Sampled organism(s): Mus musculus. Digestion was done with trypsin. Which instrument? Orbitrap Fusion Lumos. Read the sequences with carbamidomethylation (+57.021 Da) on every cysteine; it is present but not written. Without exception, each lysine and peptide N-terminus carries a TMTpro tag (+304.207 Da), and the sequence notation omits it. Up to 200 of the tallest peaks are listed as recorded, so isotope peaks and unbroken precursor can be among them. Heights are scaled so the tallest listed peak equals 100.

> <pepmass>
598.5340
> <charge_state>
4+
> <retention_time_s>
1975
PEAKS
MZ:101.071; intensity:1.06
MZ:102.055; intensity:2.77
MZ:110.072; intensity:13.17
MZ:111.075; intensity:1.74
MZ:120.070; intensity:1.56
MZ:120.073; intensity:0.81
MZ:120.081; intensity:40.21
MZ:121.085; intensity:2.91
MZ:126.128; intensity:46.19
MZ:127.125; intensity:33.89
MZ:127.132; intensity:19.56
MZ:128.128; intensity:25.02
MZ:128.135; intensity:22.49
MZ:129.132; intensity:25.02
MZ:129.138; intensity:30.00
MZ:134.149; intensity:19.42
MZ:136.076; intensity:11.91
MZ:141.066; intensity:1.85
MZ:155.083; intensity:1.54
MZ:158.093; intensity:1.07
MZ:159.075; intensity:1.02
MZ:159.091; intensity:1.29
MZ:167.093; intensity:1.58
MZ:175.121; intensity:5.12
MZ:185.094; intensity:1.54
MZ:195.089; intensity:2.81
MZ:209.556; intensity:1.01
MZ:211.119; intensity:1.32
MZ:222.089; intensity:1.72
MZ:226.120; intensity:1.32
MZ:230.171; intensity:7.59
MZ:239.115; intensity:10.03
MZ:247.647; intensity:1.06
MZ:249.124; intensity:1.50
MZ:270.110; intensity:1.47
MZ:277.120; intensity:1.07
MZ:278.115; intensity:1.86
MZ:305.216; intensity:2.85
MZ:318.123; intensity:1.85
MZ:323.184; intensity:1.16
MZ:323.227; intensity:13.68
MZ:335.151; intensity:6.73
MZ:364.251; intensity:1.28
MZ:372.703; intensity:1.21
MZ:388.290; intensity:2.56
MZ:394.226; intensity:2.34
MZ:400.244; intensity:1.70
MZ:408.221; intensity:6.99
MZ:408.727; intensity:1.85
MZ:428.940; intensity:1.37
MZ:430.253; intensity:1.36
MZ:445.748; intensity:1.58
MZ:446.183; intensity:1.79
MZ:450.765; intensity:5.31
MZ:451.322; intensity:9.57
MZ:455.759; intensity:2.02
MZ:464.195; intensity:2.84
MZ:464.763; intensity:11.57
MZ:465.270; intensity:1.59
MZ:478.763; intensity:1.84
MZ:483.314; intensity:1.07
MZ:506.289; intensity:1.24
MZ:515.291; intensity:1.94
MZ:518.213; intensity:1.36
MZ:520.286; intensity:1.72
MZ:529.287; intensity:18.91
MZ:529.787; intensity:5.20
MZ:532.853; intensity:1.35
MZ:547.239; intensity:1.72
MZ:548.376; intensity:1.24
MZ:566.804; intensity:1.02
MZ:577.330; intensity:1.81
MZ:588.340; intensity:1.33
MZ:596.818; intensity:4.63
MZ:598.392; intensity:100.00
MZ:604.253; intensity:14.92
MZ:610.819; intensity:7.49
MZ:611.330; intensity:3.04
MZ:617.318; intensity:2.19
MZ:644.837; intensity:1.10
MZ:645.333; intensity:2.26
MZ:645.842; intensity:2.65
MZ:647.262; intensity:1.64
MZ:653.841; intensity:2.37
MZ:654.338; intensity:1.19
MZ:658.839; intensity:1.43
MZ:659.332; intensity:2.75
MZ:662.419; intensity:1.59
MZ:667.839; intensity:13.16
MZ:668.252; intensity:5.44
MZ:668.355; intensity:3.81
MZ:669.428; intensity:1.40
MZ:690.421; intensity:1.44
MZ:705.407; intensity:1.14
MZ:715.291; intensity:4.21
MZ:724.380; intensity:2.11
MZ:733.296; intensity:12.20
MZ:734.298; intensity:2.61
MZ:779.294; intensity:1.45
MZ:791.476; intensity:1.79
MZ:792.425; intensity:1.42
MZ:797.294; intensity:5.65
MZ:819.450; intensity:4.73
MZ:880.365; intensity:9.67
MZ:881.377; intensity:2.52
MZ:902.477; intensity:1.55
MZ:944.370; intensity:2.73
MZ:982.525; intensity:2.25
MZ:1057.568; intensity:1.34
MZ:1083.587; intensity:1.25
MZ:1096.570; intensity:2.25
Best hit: THNSALEYNIFEGM(+15.99)ECR
Conf.: near certain
Modifications: oxidation on M14
Theoretical neutral mass: 2390.0956 Da
Mass error: +4.7 ppm
Bond coverage: 12 of 16
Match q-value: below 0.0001
Protein: Dihydropyrimidinase-related protein 2 (Dpysl2, O08553)
Precursor neutral mass: 2390.107 Da
Order taken from the database: T1-S4, G13-M14
Fragment matches: 102.06 E immonium; 110.07 H immonium; 111.08 H immonium isotope; 120.08 F immonium; 121.09 F immonium isotope; 126.13 reporter ion; 127.13 reporter ion; 127.13 reporter ion; 128.13 reporter ion; 128.14 reporter ion; 129.13 reporter ion; 129.14 reporter ion; 134.15 reporter ion; 136.08 Y immonium; 158.09 y1-17; 175.12 y1; 249.12 int(FE-28); 277.12 int(FE); 278.12 int(YN); 305.22 whole tag; 318.12 y2-17; 335.15 y2; 372.70 b4^2; 408.22 b5^2; 408.73 b5^2 isotope; 446.18 y3-18; 455.76 b6-18^2; 464.20 y3; 464.76 b6^2; 520.29 b7-18^2; 529.29 b7^2; 529.79 b7^2 isotope; 604.25 y5-64; 610.82 b8^2; 658.84 b9-18^2; 659.33 b9-17^2; 667.84 b9^2; 668.25 y5; 724.38 b10^2; 733.30 y6-64; 734.30 y6-64 isotope; 797.29 y6; 880.37 y7-64; 881.38 y7-64 isotope; 944.37 y7; 1057.57 b7